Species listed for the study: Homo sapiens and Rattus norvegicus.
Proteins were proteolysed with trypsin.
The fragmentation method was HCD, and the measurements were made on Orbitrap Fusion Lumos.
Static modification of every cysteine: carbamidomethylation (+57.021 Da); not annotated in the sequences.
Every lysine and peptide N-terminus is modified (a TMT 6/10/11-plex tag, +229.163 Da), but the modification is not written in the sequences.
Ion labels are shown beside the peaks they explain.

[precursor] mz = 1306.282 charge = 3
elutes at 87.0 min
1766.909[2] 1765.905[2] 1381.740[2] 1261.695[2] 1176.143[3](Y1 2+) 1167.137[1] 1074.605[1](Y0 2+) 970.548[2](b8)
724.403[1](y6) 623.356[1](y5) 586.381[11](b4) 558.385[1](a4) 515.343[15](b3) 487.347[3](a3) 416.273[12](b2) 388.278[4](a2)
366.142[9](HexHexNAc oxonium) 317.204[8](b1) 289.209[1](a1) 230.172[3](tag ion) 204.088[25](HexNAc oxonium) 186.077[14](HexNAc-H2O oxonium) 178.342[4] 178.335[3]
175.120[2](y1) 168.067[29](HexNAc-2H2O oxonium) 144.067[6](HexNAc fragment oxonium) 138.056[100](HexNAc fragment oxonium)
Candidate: SVVAPATDGGLNLTSTFLR, glycosylated (about 1769 Da of glycan, composition uncertain) (90%)
Observed mass: 3915.824 Da